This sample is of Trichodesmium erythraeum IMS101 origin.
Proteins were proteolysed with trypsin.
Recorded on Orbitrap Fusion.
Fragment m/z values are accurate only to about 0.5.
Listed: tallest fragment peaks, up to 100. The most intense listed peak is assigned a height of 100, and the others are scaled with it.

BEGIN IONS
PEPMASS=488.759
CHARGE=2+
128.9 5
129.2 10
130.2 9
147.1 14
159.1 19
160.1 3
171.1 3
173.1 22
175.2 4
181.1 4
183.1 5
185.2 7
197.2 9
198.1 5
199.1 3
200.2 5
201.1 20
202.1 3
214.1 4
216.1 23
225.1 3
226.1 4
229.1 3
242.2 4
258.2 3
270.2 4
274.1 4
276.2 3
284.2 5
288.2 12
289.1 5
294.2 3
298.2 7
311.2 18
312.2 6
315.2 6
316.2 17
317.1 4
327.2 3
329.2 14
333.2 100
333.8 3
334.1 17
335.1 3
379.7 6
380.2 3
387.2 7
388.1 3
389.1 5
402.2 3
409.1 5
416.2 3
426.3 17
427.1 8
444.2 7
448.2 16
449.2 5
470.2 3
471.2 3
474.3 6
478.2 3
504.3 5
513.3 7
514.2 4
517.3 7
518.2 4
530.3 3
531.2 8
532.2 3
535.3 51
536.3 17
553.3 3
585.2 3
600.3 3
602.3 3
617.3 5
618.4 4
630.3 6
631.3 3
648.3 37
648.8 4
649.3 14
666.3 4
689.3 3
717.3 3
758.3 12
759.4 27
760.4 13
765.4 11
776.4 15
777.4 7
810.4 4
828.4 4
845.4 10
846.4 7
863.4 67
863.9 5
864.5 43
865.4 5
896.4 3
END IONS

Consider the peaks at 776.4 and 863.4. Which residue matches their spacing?
The residue matching the gap of 87.0 is serine (S), residue mass 87.0.

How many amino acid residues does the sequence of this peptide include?
8 residues in total.

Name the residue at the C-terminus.
K (lysine).

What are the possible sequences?
#1 ISQISDWK (99%)

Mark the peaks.
y2 333.2, y7 863.4, y4 535.3, y5 648.3, y6-NH3 759.4, a2 173.1, b2 201.1, imm(W) 159.1, b3-H2O 311.2, y2-NH3 316.2, y4 M+1 536.3, y3 448.2, y6 776.4, y1 147.1, b3 329.2, y6-NH3 M+1 760.4, y6-H2O 758.3, y7-H2O 845.4, y4-H2O 517.3, y6 M+1 777.4, y2-H2O 315.2, y5-H2O 630.3, y3 M+1 449.2, b2-H2O 183.1

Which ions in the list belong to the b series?
b2 and b3.

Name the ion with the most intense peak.
m/z 333.2 corresponds to y2, i.e. the last 2 residues (WK), charge 1+.

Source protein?
Putative pterin-4-alpha-carbinolamine dehydratase (Tery_1232, Q116J2), residues 14 to 21.